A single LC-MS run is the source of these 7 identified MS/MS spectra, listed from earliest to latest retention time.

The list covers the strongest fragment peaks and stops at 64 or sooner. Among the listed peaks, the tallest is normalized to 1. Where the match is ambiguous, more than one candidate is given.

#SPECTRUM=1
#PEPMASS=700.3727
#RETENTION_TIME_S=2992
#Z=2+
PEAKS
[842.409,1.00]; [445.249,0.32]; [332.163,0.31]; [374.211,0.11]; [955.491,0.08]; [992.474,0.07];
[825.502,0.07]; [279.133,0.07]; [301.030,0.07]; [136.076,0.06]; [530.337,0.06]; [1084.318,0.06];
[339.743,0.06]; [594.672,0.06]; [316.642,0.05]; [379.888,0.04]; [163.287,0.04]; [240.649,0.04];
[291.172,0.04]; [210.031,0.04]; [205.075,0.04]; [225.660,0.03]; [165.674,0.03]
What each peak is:
| m/z | ion |
|---|---|
| 842.409 | y8 |
| 955.491 | y9 +I |
| 332.163 | b3 +ALM[Oxidation] |
| 445.249 | b4 +L |
| 374.211 | internal LM[Oxidation]L |
Possible sequences:
1. ALM[Oxidation]LIPQGEAGQR - 90%
Residues whose order the peaks leave open: A1-M3, P6-R13

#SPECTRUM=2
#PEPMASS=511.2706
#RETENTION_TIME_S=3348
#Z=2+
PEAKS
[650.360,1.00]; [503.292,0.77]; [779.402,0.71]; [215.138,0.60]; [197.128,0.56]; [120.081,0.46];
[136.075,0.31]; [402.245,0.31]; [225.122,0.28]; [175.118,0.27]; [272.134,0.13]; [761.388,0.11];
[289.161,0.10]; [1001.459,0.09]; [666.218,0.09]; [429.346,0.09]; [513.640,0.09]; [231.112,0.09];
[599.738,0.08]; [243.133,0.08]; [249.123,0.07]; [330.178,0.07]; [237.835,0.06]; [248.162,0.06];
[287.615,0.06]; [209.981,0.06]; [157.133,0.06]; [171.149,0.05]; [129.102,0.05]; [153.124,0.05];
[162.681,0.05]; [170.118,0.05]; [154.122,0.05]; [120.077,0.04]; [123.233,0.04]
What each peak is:
| m/z | ion |
|---|---|
| 175.118 | y1 +R |
| 289.161 | y2 +N |
| 402.245 | y3 +L |
| 503.292 | y4 +T |
| 650.360 | y5 +F |
| 779.402 | y6 +E |
| 243.133 | b2 +EL |
| 272.134 | y2-NH3 |
| 761.388 | y6-H2O |
| 225.122 | b2-H2O |
| 215.138 | a2 |
| 231.112 | internal FT-H2O |
| 249.123 | internal FT |
| 120.081 | imm. F |
Possible sequences:
1. ELEFTLNR - 99%
Residues whose order the peaks leave open: E1-L2

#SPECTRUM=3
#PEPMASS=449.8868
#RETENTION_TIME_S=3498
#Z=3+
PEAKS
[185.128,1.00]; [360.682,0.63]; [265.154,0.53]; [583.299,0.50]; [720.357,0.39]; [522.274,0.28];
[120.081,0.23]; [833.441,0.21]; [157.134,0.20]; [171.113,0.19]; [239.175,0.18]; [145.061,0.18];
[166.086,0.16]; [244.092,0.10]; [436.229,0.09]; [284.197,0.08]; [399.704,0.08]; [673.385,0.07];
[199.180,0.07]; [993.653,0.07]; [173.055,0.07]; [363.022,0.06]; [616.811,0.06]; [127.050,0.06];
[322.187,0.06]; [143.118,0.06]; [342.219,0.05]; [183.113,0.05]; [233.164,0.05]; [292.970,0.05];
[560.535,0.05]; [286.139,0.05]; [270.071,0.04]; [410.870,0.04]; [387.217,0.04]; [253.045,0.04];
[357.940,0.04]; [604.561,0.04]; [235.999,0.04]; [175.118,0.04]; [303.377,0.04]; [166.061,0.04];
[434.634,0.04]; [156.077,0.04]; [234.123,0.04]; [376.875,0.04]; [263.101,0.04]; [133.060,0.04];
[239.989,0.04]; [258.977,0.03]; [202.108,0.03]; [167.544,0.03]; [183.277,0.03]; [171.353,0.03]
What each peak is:
| m/z | ion |
|---|---|
| 175.118 | y1 +R |
| 322.187 | y2 +F |
| 436.229 | y3 +N |
| 583.299 | y4 +F |
| 720.357 | y5 +H |
| 360.682 | y5++ |
| 833.441 | y6 +I |
| 616.811 | y10++ |
| 173.055 | b2 +DG |
| 522.274 | y8-NH3++ |
| 270.071 | b3-H2O |
| 145.061 | a2 |
| 244.092 | internal DQ |
| 120.081 | imm. F |
Possible sequences:
1. DGDQVIHFNFR - 99%
Residues whose order the peaks leave open: D3-V5

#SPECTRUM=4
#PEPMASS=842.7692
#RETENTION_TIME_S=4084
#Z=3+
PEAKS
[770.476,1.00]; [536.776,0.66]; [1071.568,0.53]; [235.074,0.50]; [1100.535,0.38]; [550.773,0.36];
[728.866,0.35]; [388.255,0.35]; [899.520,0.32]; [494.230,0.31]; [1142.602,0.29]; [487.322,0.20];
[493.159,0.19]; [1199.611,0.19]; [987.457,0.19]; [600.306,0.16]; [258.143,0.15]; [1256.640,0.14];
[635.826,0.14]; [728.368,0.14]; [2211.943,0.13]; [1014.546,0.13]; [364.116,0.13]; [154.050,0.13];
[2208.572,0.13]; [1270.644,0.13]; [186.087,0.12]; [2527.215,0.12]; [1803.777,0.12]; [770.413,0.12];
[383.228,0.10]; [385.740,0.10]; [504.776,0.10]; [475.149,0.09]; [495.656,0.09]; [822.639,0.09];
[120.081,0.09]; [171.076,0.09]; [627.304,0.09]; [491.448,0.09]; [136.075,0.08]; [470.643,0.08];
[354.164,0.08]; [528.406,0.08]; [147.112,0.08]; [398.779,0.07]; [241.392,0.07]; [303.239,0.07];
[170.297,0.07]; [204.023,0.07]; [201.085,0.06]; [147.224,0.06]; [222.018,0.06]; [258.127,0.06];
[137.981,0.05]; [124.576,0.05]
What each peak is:
| m/z | ion |
|---|---|
| 147.112 | y1 +K |
| 388.255 | y3 +LQ |
| 487.322 | y4 +V |
| 770.476 | y7 +PSV |
| 385.740 | y7++ |
| 899.520 | y8 +E |
| 1014.546 | y9 +D |
| 1071.568 | y10 +G |
| 1142.602 | y11 +A |
| 1256.640 | y12 +N |
| 770.413 | y15++ +IVA |
| 235.074 | b2 +SM[Oxidation] |
| 364.116 | b3 +E |
| 493.159 | b4 +E |
| 987.457 | b8 |
| 494.230 | b8++ |
| 1100.535 | b9 +I |
| 550.773 | b9++ |
| 1199.611 | b10 +V |
| 600.306 | b10++ |
| 1270.644 | b11 +A |
| 635.826 | b11++ |
| 728.368 | b13++ +NA |
| 258.143 | y2-NH3 |
| 171.076 | b2-CH4SO |
| 475.149 | b4-H2O |
| 186.087 | internal AN |
| 383.228 | internal PSVV |
Possible sequences:
1. SM[Oxidation]EEPLRQIVANAGDEPSVVLQK - 99%
Residues whose order the peaks leave open: S1-M2, P5-Q8, P17-V19, L21-Q22

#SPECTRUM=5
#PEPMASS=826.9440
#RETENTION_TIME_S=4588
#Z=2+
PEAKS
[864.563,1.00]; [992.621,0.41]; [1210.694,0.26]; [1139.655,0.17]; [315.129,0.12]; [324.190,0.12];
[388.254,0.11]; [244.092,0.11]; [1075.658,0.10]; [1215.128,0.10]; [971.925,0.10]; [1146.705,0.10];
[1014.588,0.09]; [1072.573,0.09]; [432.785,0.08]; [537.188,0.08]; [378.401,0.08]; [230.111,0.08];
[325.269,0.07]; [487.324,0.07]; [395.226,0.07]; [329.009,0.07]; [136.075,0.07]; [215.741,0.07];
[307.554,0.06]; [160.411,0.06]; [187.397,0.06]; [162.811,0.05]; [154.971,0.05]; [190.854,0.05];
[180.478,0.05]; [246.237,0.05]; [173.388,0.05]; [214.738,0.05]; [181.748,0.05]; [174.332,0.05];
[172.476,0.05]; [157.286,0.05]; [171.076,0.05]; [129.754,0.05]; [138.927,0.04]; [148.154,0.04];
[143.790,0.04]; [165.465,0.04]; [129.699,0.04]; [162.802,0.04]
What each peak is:
| m/z | ion |
|---|---|
| 864.563 | y8 |
| 432.785 | y8++ |
| 992.621 | y10 +GA |
| 1139.655 | y11 +M[Oxidation] |
| 1210.694 | y12 +A |
| 244.092 | b3 +AGD |
| 315.129 | b4 +A |
| 1075.658 | y11-CH4SO |
Possible sequences:
1. AGDAQAM[Oxidation]GAPPVLGLLR - 90%
Residues whose order the peaks leave open: A1-D3, G8-A9, P10-R17

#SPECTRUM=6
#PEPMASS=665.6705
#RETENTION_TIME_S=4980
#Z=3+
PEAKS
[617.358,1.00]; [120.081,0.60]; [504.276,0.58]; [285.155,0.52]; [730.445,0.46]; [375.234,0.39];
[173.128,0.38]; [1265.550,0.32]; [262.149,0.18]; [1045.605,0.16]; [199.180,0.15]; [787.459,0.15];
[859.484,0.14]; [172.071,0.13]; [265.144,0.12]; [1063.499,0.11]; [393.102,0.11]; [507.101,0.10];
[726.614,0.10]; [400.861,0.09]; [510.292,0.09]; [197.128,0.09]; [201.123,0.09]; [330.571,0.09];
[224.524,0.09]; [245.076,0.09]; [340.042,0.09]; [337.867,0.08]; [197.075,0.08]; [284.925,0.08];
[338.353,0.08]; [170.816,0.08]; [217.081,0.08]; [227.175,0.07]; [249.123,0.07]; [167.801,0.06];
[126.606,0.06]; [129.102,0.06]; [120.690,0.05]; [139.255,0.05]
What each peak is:
| m/z | ion |
|---|---|
| 262.149 | y2 +SR |
| 375.234 | y3 +L |
| 504.276 | y4 +E |
| 617.358 | y5 +L |
| 730.445 | y6 +I |
| 859.484 | y7 +E |
| 1265.550 | b11 |
| 173.128 | internal LS-CO |
| 199.180 | internal IL-CO |
| 201.123 | internal LS |
| 217.081 | internal TD |
| 227.175 | internal IL |
| 245.076 | internal ED |
| 249.123 | internal FT |
| 120.081 | imm. F |
Possible sequences:
1. KEDLASFTDEEILELSR - 90%
Residues whose order the peaks leave open: K1-E10, S16-R17

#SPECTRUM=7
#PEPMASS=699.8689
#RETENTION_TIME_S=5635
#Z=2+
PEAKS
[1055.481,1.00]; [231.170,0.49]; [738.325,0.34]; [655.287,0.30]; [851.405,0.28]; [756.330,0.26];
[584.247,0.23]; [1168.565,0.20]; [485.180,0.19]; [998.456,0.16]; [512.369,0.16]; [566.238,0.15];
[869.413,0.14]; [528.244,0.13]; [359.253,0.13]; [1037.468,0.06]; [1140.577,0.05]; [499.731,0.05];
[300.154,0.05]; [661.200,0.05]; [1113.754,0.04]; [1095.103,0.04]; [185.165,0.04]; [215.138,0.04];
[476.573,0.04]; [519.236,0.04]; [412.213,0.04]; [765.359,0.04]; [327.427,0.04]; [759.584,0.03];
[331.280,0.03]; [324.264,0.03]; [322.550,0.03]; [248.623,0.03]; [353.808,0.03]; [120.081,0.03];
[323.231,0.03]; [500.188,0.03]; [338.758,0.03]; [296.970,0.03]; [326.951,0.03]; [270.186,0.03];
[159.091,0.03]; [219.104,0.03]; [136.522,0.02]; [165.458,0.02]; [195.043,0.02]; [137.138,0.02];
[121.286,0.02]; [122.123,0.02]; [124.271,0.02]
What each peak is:
| m/z | ion |
|---|---|
| 231.170 | y2 +VL |
| 485.180 | b4 |
| 584.247 | b5 +V |
| 655.287 | b6 +A |
| 756.330 | b7 +T |
| 869.413 | b8 +L |
| 998.456 | b9 +E |
| 499.731 | b9++ |
| 1055.481 | b10 +G |
| 528.244 | b10++ |
| 1168.565 | b11 +L |
| 566.238 | b5-H2O |
| 738.325 | b7-H2O |
| 851.405 | b8-H2O |
| 1037.468 | b10-H2O |
| 519.236 | b10-H2O++ |
| 215.138 | internal TL |
| 300.154 | internal LEG |
Possible sequences:
1. DMHTVATLEGLVL - 99%
Residues whose order the peaks leave open: D1-T4, V12-L13

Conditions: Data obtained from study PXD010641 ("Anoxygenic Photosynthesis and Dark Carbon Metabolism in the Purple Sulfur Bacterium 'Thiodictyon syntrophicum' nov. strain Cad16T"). The sample was sourced from Candidatus Thiodictyon syntrophicum str. Cad16. Sample details: strain: Cad16T; genome: GCA_002813775.1; material: cells from in situ dialysis bag culture; medium: autotrophic Pfennig's medium II; setting: Lake Cadagno chemocline, in situ. Digestion enzyme: trypsin. Recorded with HCD fragmentation (instrument: Q Exactive).